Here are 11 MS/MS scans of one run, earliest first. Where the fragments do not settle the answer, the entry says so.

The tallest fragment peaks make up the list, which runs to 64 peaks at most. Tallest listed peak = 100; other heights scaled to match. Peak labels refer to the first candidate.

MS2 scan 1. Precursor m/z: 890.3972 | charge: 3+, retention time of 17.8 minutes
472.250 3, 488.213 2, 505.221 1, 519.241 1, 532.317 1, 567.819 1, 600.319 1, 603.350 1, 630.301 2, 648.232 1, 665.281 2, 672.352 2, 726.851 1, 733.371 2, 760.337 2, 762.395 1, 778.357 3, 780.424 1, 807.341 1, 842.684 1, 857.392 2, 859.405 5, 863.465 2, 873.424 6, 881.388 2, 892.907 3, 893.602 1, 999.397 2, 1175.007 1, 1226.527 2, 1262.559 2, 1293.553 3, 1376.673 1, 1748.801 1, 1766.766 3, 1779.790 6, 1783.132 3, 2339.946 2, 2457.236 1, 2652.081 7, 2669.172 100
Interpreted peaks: b20++ at 1226.527; b10 at 1293.553; y12 at 1376.673; b14 at 1766.766; precursor at 2669.172
Candidate: VHKEC[Carbamidomethyl]C[Carbamidomethyl]H[Carbamidomethyl]GDLLEC[Carbamidomethyl]ADDRADLAK (unlikely); else [Carbamidomethyl]-VHKEC[Carbamidomethyl]C[Carbamidomethyl]HGDLLEC[Carbamidomethyl]ADDRADLAK (unlikely); else VH[Carbamidomethyl]KEC[Carbamidomethyl]C[Carbamidomethyl]HGDLLEC[Carbamidomethyl]ADDRADLAK (unlikely); else VHK[Carbamidomethyl]EC[Carbamidomethyl]C[Carbamidomethyl]HGDLLEC[Carbamidomethyl]ADDRADLAK (unlikely)
Same sequence; the site is what is uncertain.

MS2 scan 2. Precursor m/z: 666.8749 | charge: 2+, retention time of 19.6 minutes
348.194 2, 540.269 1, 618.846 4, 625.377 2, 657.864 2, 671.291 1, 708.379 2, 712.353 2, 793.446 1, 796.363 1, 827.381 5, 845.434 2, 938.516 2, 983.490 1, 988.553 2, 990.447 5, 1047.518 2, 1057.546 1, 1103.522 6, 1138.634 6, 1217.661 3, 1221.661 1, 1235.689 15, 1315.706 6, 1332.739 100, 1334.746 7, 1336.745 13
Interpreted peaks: y5 at 625.377; precursor-H2O++ at 657.864; b7 at 708.379; y7-NH3 at 793.446; b8 at 845.434; y8 at 938.516; y10 at 1138.634; y11-H2O at 1217.661; y11 at 1235.689; precursor at 1332.739
Candidate: PPTVQNAHILSR (probable)
Modifications: none
Calculated monoisotopic mass: 1331.7310 Da
Backbone bonds with an ion: 5 of 11
Order taken from the database: T3-V4, Q5-A7, I9-R12

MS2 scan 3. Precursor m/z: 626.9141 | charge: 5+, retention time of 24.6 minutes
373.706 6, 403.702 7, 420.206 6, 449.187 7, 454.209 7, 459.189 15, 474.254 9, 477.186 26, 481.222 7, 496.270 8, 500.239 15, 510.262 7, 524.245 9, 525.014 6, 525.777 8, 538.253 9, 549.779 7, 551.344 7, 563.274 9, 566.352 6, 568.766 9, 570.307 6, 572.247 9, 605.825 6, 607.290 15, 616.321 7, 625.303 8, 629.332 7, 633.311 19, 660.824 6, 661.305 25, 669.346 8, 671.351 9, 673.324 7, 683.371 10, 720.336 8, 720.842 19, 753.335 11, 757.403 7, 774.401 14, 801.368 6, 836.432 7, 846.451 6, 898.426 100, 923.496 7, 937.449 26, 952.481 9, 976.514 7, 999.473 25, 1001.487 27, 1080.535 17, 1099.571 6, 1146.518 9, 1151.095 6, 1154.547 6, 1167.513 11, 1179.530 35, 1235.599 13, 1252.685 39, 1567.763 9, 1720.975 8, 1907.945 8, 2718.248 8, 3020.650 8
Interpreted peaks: internal SDHH at 477.186; y9++ at 500.239; b5 at 524.245; b9++ at 525.777; y10++ at 549.779; y5 at 607.290; b17+++ at 629.332; a6 at 633.311; b6 at 661.305; y13++ at 720.336; b7 at 774.401; y7 at 801.368; b15++ at 846.451; y8 at 898.426; b8 at 937.449; y18++ at 976.514; y9 at 999.473; y10-H2O at 1080.535; y14 at 1567.763
Candidate: ALSDHHIYLEGTLLKPN[Ammonia-loss]M[Oxidation]VTPGHAC[Carbamidomethyl]TQK (unlikely); else ALSDHHIYLEGTLLKP[Oxidation]N[Ammonia-loss]MVTPGHAC[Carbamidomethyl]TQK (unlikely)
Same sequence; the site is what is uncertain.

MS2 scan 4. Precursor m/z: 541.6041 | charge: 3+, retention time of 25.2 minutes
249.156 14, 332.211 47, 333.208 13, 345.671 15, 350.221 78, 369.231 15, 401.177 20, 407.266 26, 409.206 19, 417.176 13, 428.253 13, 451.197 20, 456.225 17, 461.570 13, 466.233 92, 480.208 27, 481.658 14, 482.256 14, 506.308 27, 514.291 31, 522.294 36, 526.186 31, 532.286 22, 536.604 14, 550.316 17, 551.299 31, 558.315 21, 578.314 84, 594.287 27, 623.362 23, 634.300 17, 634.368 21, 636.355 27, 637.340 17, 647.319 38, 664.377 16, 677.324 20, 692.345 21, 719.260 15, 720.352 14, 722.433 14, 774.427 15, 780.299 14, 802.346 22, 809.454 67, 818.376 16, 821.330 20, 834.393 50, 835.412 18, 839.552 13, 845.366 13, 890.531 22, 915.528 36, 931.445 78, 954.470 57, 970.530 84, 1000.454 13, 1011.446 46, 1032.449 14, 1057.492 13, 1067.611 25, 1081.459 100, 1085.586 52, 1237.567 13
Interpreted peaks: b3-H2O at 332.211; b3 at 350.221; y3 at 407.266; internal IPMN at 456.225; y8++ at 466.233; y4 at 522.294; a5 at 550.316; b5 at 578.314; b6 at 692.345; y6 at 720.352; y7 at 834.393; y8 at 931.445
Candidate: HVIPMNPNT[Dehydrated]DDLFK (possible); else HVIPMNPNTD[Dehydrated]DLFK (unlikely)
Same sequence; the site is what is uncertain.

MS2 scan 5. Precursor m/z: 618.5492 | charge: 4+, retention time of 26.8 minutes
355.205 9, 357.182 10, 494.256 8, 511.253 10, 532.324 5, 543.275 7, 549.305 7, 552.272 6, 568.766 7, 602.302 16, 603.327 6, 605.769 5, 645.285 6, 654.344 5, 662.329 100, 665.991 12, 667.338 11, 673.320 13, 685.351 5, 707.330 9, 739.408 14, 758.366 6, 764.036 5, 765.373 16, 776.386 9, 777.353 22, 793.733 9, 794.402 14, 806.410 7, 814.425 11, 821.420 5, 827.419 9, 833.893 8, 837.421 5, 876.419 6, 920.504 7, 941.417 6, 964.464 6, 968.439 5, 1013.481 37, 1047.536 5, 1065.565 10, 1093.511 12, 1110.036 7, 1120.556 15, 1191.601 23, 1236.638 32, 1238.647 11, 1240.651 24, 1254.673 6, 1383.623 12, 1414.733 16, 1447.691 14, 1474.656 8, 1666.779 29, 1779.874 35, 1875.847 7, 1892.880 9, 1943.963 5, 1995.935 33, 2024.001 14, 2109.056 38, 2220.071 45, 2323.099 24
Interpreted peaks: y5 at 662.329; y16+++ at 665.991; b11++ at 673.320; y11++ at 685.351; y12++ at 765.373; y6 at 777.353; y13++ at 833.893; y7 at 876.419; y8 at 1013.481; y18-H2O++ at 1110.036; y10-H2O at 1236.638; y10 at 1254.673; y13 at 1666.779; y14 at 1779.874; y16 at 1995.935; y17 at 2109.056; y18-NH3 at 2220.071
Candidate: FSQLSELHC[Carbamidomethyl]DKLHVDPENFR (confident)
Modifications: carbamidomethylation on C9
Calculated monoisotopic mass: 2470.1699 Da
Backbone bonds with an ion: 12 of 19
Order taken from the database: F1-Q3, S5-E6, P16-R20

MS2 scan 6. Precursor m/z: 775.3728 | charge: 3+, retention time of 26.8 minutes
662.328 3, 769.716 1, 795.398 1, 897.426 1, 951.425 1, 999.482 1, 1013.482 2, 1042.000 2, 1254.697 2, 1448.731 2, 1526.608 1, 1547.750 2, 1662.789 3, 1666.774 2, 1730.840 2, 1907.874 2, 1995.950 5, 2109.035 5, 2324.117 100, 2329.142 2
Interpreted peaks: y5 at 662.328; b7 at 795.398; y8 at 1013.482; b13 at 1547.750; b14 at 1662.789; y13 at 1666.774; y16 at 1995.950; y17 at 2109.035; precursor at 2324.117
Candidate: SQLSELHC[Carbamidomethyl]DKLHVDPENFR (probable)
Modifications: carbamidomethylation on C8
Calculated monoisotopic mass: 2323.1015 Da
Backbone bonds with an ion: 7 of 18
Order taken from the database: S1-Q2, S4-L6, C8-L11, H12-V13, P15-R19

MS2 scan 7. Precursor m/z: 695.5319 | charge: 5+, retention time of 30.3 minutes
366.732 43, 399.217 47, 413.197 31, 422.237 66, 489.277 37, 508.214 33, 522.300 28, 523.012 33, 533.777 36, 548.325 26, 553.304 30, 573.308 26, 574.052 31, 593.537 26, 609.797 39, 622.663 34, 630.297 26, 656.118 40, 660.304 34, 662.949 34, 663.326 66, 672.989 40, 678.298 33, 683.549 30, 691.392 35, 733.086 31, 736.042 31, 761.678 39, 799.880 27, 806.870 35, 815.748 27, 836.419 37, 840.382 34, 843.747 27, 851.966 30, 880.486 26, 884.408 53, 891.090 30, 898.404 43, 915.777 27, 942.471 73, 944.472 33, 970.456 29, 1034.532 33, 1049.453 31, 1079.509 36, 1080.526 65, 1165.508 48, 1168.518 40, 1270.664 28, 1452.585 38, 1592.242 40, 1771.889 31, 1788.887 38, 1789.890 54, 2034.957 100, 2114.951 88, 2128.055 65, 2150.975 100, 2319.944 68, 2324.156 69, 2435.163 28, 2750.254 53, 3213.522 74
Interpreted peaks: y7 at 942.471; y8 at 1079.509; y17++ at 1168.518; y15 at 2034.957; y25 at 3213.522
Candidate: YPIEHGIITNWDDM[Oxidation]EKIWHHTFYNELR (unlikely); else YPIEHGIITNWDDMEKIW[Oxidation]HHTFYNELR (unlikely)
Same sequence; the site is what is uncertain.

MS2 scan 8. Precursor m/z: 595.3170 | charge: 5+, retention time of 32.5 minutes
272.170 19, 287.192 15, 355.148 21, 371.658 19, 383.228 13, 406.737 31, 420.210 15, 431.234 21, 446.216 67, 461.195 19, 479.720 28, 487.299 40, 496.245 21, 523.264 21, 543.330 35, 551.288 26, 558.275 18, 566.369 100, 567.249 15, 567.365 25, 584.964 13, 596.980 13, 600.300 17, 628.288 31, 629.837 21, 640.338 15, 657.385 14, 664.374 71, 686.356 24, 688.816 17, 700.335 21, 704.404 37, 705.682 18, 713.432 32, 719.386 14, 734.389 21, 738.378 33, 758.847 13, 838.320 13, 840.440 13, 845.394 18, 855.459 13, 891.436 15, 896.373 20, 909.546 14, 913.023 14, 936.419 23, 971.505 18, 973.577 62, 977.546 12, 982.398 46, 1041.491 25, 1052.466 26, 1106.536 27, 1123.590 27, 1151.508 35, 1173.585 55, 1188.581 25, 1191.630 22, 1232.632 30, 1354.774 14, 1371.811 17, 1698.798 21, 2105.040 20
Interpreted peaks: y8++ at 487.299; y5 at 566.369; b10-NH3++ at 567.249; b5 at 628.288; y12++ at 657.385; y19+++ at 664.374; b12++ at 688.816; y6 at 713.432; y8 at 973.577; b16-H2O at 1698.798
Candidate: KTHTC[Carbamidomethyl]PPC[Carbamidomethyl]PAPELLGGPSVFLFPPKPK (probable)
Modifications: carbamidomethylation on C5 and carbamidomethylation on C8
Calculated monoisotopic mass: 2971.5452 Da
Backbone bonds with an ion: 7 of 26
Order taken from the database: K1-C5, P6-C8, P9-E12, L13-G15, G16-V19, F20-L21, P23-K27

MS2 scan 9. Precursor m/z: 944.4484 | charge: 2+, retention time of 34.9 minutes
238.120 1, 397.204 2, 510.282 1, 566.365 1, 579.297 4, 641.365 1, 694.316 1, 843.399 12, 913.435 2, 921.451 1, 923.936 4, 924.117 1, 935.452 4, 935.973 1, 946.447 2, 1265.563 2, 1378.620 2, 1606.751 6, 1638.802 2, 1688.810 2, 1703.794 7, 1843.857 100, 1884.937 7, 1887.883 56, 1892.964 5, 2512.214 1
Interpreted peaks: y3 at 397.204; y15-H2O++ at 843.399; precursor-H2O++ at 935.452; y11 at 1265.563; b13 at 1378.620; y14 at 1606.751; y15 at 1703.794; precursor at 1887.883
Candidate: T[Dehydrated]TPPMLDSDGSFFLYSK (unlikely); else TT[Dehydrated]PPMLDSDGSFFLYSK (unlikely)
Same sequence; the site is what is uncertain.

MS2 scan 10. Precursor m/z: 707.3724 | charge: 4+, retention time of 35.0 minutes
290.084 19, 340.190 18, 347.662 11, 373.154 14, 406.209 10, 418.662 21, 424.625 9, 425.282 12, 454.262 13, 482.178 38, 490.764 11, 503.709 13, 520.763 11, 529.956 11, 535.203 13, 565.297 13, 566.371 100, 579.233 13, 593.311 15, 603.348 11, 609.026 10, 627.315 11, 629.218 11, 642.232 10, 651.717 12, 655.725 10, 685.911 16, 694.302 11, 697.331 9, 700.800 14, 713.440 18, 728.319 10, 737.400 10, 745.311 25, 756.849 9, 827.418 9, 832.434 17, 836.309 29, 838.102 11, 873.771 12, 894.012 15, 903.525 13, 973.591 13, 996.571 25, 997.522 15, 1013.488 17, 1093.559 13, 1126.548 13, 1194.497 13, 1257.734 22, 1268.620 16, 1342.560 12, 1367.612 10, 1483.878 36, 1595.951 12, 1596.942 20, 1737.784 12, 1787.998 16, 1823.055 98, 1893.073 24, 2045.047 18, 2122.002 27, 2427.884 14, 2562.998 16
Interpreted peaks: internal PEL at 340.190; b7++ at 418.662; b4 at 482.178; y5 at 566.371; b5 at 579.233; y6 at 713.440; b7 at 836.309; y17-NH3++ at 903.525; y8 at 973.591; y14 at 1483.878; y15 at 1596.942; y17 at 1823.055
Candidate: T[Dehydrated]HTC[Carbamidomethyl]PPC[Carbamidomethyl]PAPELLGGPSVFLFPPKPK (unlikely); else THT[Dehydrated]C[Carbamidomethyl]PPC[Carbamidomethyl]PAPELLGGPSVFLFPPKPK (unlikely)
Same sequence; the site is what is uncertain.

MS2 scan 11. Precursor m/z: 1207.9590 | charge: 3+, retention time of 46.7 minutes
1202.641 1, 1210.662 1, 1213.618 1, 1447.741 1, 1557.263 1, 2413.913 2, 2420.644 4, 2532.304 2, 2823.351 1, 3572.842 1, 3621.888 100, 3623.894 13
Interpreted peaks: y23 at 2823.351; precursor at 3621.888
Candidate: ALVLIAFAQYLQQC[Carbamidomethyl]PFEDHVKLVN[Deamidated]EVTEFAK (unlikely); else ALVLIAFAQ[Deamidated]YLQQC[Carbamidomethyl]PFEDHVKLVNEVTEFAK (unlikely); else ALVLIAFAQYLQ[Deamidated]QC[Carbamidomethyl]PFEDHVKLVNEVTEFAK (unlikely); else ALVLIAFAQYLQQ[Deamidated]C[Carbamidomethyl]PFEDHVKLVNEVTEFAK (unlikely)
Same sequence; the site is what is uncertain.

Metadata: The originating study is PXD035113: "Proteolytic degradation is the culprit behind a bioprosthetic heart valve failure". The sample material stems from Homo sapiens. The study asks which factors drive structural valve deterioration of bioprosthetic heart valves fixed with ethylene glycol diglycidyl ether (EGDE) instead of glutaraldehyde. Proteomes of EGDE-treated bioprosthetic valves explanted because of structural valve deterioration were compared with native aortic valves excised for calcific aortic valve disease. Cleavage enzyme: trypsin. Instrument used: maXis.